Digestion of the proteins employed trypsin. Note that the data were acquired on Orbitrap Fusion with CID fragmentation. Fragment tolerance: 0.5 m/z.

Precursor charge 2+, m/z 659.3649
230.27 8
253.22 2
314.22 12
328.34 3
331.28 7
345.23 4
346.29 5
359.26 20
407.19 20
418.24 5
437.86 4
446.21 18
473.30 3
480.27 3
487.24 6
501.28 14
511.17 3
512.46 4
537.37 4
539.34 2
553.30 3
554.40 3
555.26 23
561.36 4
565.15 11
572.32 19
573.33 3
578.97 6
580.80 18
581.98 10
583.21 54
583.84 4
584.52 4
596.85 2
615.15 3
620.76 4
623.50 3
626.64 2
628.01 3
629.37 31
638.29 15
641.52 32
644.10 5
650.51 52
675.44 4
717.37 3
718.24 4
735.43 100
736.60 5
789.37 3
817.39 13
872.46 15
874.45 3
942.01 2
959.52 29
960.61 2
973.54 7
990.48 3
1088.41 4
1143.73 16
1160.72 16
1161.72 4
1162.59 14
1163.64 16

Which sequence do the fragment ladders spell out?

Charge 2+ and m/z 659.3649 put the neutral mass of the precursor at 1316.715 Da.

y ladder, starting at 19.018 for water plus a proton, read from the C-terminus:
y2 345.23: +326.21 = a mass that would fit Y + Y
y 501.28: +156.05 = a gap (could be R, or G + V, in either order)
y 638.29: +137.01 = H
y 735.43: +97.14 = P
y 872.46: +137.03 = H
y 959.52: +87.06 = S
Beyond the last y ion, up to the whole peptide (MH+): 358.20 = E with the terminal +229.16

The b series is read from the N-terminus and starts from a proton (1.007):
b1 359.26: +358.25 = E with the terminal +229.16
b2 446.21: +86.95 = S
b3 583.21: +137.00 = H
b5 817.39: +234.18 = a gap (could be A + Y, or F + S, or H + P, or M(+15.99) + S, in either order)
b6 874.45: +57.06 = G
b7 973.54: +99.09 = V
b 1143.73: +170.19 = a gap (could be A + V, or G + L/I, in either order)
MH+ less water exceeds the last b ion by 155.98, corresponding to R

So far the sequence reads (+229.16)-ESHPHGV[170.19]R, with masses in place of the unread parts.

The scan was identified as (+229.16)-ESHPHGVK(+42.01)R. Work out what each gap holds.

K(+42.01) weighs 170.106, for the gap of 170.19.
The whole peptide comes to 1316.715 Da, against 1316.715 measured.

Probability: 99%
Identified fragments:
y6	735.43
b3	583.21
prec-H2O^2	650.51
y8	959.52
a3	555.26
b1	359.26
b8^2	572.32
b2	446.21
b8	1143.73
y7	872.46
y5	638.29
y4	501.28
b5	817.39
b3-H2O	565.15
a1	331.28
b7	973.54
a2	418.24
y6 M+1	736.60
y2	345.23
y8^2	480.27
y6-H2O	717.37
b6	874.45
a5	789.37
y8 M+1	960.61